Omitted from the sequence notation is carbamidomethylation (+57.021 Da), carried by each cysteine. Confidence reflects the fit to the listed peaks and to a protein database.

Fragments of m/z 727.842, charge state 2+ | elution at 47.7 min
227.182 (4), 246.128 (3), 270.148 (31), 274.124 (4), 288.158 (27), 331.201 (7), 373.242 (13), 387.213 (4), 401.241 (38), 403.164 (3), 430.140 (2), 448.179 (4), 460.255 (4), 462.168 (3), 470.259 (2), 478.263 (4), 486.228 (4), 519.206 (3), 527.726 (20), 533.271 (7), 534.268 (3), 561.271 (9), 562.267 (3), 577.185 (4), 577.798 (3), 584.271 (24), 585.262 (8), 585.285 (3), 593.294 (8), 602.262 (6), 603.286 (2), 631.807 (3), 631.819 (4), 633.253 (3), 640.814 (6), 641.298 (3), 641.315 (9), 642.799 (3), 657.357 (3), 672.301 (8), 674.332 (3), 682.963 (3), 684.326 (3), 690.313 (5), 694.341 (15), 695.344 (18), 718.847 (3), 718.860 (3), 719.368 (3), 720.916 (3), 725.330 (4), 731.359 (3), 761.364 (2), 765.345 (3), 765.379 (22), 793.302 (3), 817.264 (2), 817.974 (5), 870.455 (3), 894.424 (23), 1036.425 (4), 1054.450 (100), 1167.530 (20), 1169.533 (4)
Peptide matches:
* SSLICQ(deam)ATDFSPK	confident
Chemical formula: C62H99N15O23S; Monoisotopic mass: 1453.6759 Da; Intensity explained: 75%; Cleavages seen: 10 of 12; Measured neutral mass: 1453.669 Da; Order not shown by the fragments: S11-K13
Fragment matches:
227.182 4 ?
246.128 3 IC-CO internal
270.148 31 b3-H2O+
274.124 4 IC internal
288.158 27 b3+
331.201 7 y3+
373.242 13 a4+
387.213 4 ?
401.241 38 b4+
403.164 3 ICQ(deam) internal
430.140 2 ?
448.179 4 ?
460.255 4 y4-H2O+
462.168 3 CQ(deam)AT internal
470.259 2 ?
478.263 4 y4+
486.228 4 ?
519.206 3 ?
527.726 20 y9++
533.271 7 ?
534.268 3 ?
561.271 9 b5+
562.267 3 ?
577.185 4 ?
577.798 3 ?
584.271 24 y10++
585.262 8 ?
585.285 3 ?
593.294 8 y5+
602.262 6 ?
603.286 2 ?
631.807 3 y11-H2O++
631.819 4 ?
633.253 3 ?
640.814 6 y11++
641.298 3 ?
641.315 9 y11++ iso1
642.799 3 ?
657.357 3 ?
672.301 8 b6-H2O+
674.332 3 ?
682.963 3 ?
684.326 3 y12++
690.313 5 b6+
694.341 15 y6+
695.344 18 ?
718.847 3 precursor-H2O++
718.860 3 ?
719.368 3 ?
720.916 3 ?
725.330 4 ?
731.359 3 ?
761.364 2 b7+
765.345 3 ?
765.379 22 y7+
793.302 3 ?
817.264 2 ?
817.974 5 ?
870.455 3 ?
894.424 23 y8+
1036.425 4 y9-H2O+
1054.450 100 y9+
1167.530 20 y10+
1169.533 4 ?

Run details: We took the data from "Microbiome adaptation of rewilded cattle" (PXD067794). Organism: Bos taurus. Digestion: trypsin. The instrument used was timsTOF Pro.